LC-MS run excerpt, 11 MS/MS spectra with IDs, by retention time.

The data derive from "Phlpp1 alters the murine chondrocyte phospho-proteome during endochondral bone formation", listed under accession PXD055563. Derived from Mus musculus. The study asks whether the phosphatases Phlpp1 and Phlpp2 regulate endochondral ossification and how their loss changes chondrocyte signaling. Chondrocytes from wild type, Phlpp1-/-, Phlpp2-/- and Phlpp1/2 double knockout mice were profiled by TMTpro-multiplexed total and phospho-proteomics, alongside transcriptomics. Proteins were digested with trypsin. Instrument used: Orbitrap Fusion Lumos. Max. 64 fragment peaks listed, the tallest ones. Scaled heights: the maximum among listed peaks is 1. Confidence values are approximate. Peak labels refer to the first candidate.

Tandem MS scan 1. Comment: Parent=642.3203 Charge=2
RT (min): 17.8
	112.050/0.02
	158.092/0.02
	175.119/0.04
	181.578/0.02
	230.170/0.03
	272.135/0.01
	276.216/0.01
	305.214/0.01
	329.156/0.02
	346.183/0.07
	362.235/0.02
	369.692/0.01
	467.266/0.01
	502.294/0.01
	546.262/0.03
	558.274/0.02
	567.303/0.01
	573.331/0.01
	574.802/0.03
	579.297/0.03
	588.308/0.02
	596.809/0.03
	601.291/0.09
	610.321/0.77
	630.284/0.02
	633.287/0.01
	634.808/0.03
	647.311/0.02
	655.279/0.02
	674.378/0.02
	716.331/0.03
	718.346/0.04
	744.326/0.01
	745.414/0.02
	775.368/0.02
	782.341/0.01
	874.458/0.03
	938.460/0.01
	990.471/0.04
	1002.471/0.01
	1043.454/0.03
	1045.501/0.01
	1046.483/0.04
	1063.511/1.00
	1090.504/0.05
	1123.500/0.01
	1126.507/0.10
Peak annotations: 158.092 (y1-NH3), 175.119 (y1), 272.135 (y2-NH3), 305.214 (cleaved tag), 329.156 (y3-NH3), 346.183 (y3), 362.235 (b1), 502.294 (b3-CH4SO), 546.262 (y5), 573.331 (b4-CH4SO), 610.321 (precursor-CH4SO++), 630.284 (y6-NH3), 647.311 (y6), 674.378 (b5-CH4SO), 718.346 (y7), 745.414 (b6-CH4SO), 874.458 (b7-CH4SO), 938.460 (b7)
Sequence: [TMTpro]-GGM[Oxidation]ATAEGNR (fairly confident)
Matched intensity: 40%
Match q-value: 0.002

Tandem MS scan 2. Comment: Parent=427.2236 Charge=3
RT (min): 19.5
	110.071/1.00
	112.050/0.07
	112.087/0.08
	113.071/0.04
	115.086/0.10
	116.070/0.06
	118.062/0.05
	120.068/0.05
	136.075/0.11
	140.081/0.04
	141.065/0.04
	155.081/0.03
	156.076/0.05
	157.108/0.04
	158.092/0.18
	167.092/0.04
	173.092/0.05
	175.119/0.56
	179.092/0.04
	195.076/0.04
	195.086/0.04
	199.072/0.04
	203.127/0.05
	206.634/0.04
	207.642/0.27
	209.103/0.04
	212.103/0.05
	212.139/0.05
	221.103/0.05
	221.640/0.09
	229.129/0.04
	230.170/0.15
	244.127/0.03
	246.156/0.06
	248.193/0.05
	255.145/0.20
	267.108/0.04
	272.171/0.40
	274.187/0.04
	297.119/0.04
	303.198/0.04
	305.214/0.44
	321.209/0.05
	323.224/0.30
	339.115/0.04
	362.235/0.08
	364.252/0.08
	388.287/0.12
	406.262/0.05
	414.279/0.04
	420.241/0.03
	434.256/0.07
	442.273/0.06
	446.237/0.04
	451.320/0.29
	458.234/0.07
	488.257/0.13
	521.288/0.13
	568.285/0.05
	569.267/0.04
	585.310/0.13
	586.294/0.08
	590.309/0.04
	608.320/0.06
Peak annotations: 112.087 (R-NH3 immonium), 157.108 (y1-H2O), 158.092 (y1-NH3), 175.119 (y1), 229.129 (y2-NH3), 246.156 (y2), 305.214 (cleaved tag), 406.262 (b1), 488.257 (y4), 521.288 (b2), 568.285 (y5-NH3), 585.310 (y5), 590.309 (b3-H2O), 608.320 (b3)
Sequence: [TMTpro]-TDSSPNQAR (confident)
Matched intensity: 29%
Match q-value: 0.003

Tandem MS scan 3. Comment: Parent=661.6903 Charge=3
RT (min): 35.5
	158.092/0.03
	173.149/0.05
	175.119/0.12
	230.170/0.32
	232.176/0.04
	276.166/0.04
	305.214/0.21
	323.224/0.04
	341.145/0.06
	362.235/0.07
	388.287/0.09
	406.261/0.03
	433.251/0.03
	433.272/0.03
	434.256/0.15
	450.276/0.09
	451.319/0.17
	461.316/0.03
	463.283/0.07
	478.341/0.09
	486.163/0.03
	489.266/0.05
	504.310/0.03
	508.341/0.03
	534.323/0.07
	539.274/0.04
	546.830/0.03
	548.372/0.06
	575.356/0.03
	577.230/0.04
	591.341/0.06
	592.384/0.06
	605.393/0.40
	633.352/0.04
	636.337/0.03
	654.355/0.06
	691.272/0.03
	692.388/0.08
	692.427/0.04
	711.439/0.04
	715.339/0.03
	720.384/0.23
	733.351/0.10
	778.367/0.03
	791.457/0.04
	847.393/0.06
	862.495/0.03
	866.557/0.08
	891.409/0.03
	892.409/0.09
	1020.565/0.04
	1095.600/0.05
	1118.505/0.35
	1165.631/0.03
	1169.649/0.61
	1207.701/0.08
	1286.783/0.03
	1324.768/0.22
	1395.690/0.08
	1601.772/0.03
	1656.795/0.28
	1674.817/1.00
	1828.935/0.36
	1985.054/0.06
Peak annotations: 158.092 (y1-NH3), 175.119 (y1), 276.166 (y2), 305.214 (cleaved tag), 406.261 (a1), 434.256 (b1), 546.830 (b4++), 866.557 (b2), 891.409 (y7)
Sequence: [TMTpro]-EK[TMTpro]PENMQQNTR (fairly confident)
Matched intensity: 10%
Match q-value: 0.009

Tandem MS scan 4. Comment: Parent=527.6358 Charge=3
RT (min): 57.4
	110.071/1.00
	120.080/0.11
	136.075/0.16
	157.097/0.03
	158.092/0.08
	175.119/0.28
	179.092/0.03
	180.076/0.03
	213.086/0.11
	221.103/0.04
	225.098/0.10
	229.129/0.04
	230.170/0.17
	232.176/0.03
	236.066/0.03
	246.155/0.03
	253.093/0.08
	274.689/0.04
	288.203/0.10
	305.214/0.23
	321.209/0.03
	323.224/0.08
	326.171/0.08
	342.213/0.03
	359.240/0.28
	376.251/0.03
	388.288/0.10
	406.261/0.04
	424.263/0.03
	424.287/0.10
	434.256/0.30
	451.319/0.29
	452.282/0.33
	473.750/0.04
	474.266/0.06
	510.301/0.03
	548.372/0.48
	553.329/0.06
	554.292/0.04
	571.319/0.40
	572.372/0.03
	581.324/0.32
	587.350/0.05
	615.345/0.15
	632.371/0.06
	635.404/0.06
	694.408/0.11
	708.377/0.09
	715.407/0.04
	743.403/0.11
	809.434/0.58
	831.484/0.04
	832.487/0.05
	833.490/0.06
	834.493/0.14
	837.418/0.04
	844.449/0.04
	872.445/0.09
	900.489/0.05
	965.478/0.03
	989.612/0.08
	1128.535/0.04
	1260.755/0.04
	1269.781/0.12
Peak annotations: 110.071 (H immonium), 120.080 (F immonium), 225.098 (internal HS), 253.093 (internal DH), 274.689 (y2++), 305.214 (cleaved tag), 406.261 (a1), 434.256 (b1), 451.319 (y1), 473.750 (b5++), 548.372 (y2), 553.329 (a2), 581.324 (b2), 635.404 (y3), 694.408 (b3), 809.434 (b4)
Sequence: [TMTpro]-EFIDHSPK[TMTpro] (confident)
Matched intensity: 48%
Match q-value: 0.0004

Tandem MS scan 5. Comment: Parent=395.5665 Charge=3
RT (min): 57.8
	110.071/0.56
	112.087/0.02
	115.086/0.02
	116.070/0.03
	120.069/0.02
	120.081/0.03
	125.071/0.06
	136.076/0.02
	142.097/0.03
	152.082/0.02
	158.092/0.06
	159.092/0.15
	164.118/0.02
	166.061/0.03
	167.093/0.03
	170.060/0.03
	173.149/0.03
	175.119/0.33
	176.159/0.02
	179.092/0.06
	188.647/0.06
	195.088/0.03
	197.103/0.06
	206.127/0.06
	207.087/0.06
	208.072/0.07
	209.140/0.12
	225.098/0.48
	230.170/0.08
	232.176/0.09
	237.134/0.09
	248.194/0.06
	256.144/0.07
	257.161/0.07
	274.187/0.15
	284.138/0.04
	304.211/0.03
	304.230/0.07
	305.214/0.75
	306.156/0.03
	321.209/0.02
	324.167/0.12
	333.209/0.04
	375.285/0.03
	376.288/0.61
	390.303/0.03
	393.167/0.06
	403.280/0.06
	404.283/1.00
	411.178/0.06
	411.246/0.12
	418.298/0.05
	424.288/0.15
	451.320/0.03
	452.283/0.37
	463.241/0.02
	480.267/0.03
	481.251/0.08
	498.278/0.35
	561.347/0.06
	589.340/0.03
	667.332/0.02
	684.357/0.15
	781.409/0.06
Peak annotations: 110.071 (H immonium), 112.087 (R-NH3 immonium), 158.092 (y1-NH3), 159.092 (W immonium), 175.119 (y1), 197.103 (internal SH-CO), 206.127 (y3++), 207.087 (internal SH-H2O), 209.140 (internal HV-CO), 225.098 (internal SH), 237.134 (internal HV), 256.144 (internal PW-CO), 257.161 (y2-NH3), 274.187 (y2), 284.138 (internal PW), 305.214 (cleaved tag), 306.156 (internal SHV-H2O), 324.167 (internal SHV), 376.288 (a1), 393.167 (internal WSH-H2O), 404.283 (b1), 411.178 (internal WSH), 411.246 (y3), 480.267 (y4-H2O), 481.251 (y4-NH3), 498.278 (y4), 667.332 (y5-NH3), 684.357 (y5), 781.409 (y6)
Sequence: [TMTpro]-VPWSHVR (confident)
Matched intensity: 76%
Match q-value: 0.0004

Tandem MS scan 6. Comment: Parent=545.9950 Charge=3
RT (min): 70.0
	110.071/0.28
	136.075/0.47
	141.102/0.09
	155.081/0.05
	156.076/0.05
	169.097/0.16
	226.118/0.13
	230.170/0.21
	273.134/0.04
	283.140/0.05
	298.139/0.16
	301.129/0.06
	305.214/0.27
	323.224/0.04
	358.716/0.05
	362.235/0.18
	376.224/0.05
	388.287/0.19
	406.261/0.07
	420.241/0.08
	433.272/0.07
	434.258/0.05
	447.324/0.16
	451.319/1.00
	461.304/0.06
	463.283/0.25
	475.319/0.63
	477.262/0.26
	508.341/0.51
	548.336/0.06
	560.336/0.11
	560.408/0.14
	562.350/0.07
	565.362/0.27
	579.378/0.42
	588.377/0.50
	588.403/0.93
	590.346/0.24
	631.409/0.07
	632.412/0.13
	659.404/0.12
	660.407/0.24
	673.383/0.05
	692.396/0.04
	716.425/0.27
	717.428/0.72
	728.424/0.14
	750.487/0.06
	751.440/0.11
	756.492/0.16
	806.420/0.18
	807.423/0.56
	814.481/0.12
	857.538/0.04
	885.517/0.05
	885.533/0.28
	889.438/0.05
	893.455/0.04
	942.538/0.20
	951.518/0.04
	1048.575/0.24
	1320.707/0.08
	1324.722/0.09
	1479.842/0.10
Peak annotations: 110.071 (H immonium), 136.075 (Y immonium), 141.102 (internal PA-CO), 169.097 (internal PA), 273.134 (internal YH-CO), 298.139 (internal PAE), 301.129 (internal YH), 305.214 (cleaved tag), 362.235 (b1), 376.224 (y3++), 447.324 (a2), 451.319 (y1), 475.319 (b2), 560.408 (a3), 588.377 (y2), 588.403 (b3), 751.440 (y3), 756.492 (b5), 857.538 (a6), 885.533 (b6), 951.518 (y5), 1048.575 (y6)
Sequence: [TMTpro]-GLLPAEYHK[TMTpro] (confident)
Matched intensity: 48%
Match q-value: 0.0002

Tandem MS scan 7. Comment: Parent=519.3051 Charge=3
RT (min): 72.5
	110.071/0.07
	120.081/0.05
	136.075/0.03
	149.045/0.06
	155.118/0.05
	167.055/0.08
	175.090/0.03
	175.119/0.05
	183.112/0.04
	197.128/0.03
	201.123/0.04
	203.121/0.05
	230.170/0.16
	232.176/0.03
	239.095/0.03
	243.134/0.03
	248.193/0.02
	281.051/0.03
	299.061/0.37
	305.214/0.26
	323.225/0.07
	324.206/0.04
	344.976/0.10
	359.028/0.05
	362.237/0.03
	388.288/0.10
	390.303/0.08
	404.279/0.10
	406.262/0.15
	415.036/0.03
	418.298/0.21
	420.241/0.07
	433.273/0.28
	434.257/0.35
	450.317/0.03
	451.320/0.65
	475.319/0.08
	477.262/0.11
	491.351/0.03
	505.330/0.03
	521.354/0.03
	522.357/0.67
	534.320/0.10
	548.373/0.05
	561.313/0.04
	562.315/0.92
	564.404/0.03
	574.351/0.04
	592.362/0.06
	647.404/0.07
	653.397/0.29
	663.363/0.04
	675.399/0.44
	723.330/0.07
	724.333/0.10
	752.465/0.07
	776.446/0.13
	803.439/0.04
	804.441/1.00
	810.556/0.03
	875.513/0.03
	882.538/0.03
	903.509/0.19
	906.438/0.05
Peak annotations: 243.134 (internal EI), 305.214 (cleaved tag), 433.273 (b1), 451.320 (y1), 505.330 (y2-NH3), 522.357 (y2), 534.320 (a2), 562.315 (b2), 647.404 (a3), 653.397 (y3), 675.399 (b3), 752.465 (y4), 776.446 (a4), 804.441 (b4), 875.513 (a5), 903.509 (b5)
Sequence: [TMTpro]-QEIEVMAK[TMTpro] (confident)
Matched intensity: 60%
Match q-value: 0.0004

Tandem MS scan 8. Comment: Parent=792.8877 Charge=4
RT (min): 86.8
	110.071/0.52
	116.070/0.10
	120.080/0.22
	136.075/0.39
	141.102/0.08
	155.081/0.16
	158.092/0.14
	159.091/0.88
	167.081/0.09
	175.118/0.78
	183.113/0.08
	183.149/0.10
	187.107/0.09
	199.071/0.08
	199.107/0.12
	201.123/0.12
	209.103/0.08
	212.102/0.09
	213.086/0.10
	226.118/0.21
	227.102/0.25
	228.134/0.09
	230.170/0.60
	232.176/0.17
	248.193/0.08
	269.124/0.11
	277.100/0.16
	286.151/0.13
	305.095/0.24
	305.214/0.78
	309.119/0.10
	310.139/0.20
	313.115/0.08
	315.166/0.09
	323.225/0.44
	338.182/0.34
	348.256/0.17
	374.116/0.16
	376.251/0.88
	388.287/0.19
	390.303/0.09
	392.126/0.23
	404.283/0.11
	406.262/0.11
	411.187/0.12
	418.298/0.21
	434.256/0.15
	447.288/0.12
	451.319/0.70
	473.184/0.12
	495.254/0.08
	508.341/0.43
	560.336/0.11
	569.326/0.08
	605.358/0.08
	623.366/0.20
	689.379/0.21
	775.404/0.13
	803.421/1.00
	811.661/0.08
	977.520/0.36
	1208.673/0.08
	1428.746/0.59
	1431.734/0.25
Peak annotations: 159.091 (W immonium), 226.118 (internal PGA), 305.214 (cleaved tag), 348.256 (a1), 376.251 (b1), 451.319 (y1), 508.341 (y2), 560.336 (b3), 605.358 (y3-H2O), 623.366 (y3), 689.379 (b4), 803.421 (b5), 977.520 (y7)
Sequence: [TMTpro]-APSENWAMEGGTDPETTLPGAEDGK[TMTpro] (fairly confident)
Matched intensity: 39%
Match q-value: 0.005

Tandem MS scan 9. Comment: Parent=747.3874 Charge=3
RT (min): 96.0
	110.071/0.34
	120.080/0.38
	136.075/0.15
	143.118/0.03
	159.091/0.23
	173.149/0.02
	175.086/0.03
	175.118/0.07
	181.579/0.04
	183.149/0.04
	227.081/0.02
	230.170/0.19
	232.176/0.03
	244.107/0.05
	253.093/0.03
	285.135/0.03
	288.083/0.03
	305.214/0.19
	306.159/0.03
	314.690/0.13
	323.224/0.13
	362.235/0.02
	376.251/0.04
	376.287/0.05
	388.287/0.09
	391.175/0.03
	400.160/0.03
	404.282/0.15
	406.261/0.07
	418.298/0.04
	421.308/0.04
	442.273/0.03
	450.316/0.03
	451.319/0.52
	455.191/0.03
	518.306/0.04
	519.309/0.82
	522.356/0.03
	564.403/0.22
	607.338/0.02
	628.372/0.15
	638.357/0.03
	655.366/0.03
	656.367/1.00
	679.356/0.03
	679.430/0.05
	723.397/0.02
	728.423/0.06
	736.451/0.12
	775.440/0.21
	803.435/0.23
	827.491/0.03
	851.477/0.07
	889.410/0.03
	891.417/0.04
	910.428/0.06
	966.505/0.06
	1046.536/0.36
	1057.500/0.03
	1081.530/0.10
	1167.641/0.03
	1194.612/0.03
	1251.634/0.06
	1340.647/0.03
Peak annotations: 110.071 (H immonium), 120.080 (F immonium), 159.091 (W immonium), 244.107 (internal WG), 253.093 (internal DH), 285.135 (internal HF), 288.083 (internal DDG), 305.214 (cleaved tag), 376.287 (a1), 391.175 (internal FWG), 400.160 (internal DHF), 404.282 (b1), 451.319 (y1), 519.309 (b2), 564.403 (y2), 628.372 (a3), 638.357 (b3-H2O), 656.367 (b3), 679.430 (y3), 736.451 (y4), 775.440 (a4), 803.435 (b4), 851.477 (y5), 910.428 (y13-NH3++), 966.505 (y6), 1046.536 (b6), 1081.530 (y7), 1194.612 (y8), 1251.634 (y9)
Sequence: [TMTpro]-VDHFWGLDDDGDLK[TMTpro] (confident)
Matched intensity: 77%
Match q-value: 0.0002

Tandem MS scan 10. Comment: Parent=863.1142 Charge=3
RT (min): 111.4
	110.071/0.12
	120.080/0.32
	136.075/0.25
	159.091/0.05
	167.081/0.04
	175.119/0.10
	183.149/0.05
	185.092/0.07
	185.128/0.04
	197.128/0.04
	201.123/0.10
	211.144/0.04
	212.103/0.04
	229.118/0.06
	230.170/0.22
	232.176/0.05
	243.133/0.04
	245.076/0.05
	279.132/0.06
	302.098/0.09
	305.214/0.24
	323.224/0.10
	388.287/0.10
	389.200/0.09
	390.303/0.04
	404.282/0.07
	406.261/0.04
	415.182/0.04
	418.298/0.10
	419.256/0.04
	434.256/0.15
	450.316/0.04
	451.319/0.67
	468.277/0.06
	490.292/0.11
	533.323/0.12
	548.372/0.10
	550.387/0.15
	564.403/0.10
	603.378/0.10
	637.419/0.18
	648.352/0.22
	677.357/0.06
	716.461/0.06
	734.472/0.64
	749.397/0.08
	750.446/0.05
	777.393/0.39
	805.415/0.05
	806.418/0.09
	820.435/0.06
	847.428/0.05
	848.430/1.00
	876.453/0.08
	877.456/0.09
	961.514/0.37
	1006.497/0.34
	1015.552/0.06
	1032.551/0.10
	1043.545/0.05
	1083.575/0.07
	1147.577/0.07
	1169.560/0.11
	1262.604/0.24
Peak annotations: 120.080 (F immonium), 167.081 (internal PS-H2O), 185.092 (internal PS), 185.128 (internal AL), 201.123 (internal DL-CO), 229.118 (internal DL), 243.133 (internal LE), 245.076 (internal DE), 302.098 (internal ADD), 305.214 (cleaved tag), 406.261 (a1), 415.182 (internal VDEA), 434.256 (b1), 451.319 (y1), 533.323 (b2), 550.387 (y2), 637.419 (y3), 648.352 (b3), 716.461 (y4-H2O), 734.472 (y4), 749.397 (a4), 777.393 (b4), 820.435 (a5), 848.430 (b5), 961.514 (b6), 1032.551 (b7), 1147.577 (b8), 1262.604 (b9)
Sequence: [TMTpro]-EVDEALADDLEDSFPSVK[TMTpro] (confident)
Matched intensity: 64%
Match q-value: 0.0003

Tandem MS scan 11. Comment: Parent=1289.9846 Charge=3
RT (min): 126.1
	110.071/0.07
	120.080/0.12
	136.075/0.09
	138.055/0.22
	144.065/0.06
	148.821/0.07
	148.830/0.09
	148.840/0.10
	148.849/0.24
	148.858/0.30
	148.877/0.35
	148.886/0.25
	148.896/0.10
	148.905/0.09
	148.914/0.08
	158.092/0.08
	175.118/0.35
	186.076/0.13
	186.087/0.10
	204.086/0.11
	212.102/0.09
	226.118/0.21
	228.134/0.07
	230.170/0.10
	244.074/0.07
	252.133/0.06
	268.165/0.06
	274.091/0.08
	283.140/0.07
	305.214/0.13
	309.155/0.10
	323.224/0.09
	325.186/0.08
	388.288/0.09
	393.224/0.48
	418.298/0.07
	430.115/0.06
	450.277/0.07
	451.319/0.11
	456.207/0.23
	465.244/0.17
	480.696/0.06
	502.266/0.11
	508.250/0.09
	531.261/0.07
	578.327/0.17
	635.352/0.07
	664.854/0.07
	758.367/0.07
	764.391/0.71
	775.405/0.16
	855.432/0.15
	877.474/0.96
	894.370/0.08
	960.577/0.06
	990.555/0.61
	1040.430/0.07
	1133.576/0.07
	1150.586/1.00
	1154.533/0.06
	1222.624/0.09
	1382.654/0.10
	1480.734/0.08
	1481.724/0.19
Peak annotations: 120.080 (F immonium), 136.075 (Y immonium), 158.092 (y1-NH3), 175.118 (y1), 186.087 (internal NA), 226.118 (internal PAG), 228.134 (internal LN), 268.165 (internal VPA), 305.214 (cleaved tag), 325.186 (internal VPAG), 393.224 (y3), 456.207 (internal PAGTE), 465.244 (b1), 508.250 (y4), 578.327 (b2), 635.352 (b3), 764.391 (b4), 855.432 (y7), 877.474 (b5), 990.555 (b6), 1150.586 (b7), 1480.734 (y13)
Sequence: [TMTpro]-C[Carbamidomethyl]LGELIC[Carbamidomethyl]TLNAANVPAGTEVVC[Carbamidomethyl]APPTAYIDFAR (fairly confident)
Matched intensity: 57%
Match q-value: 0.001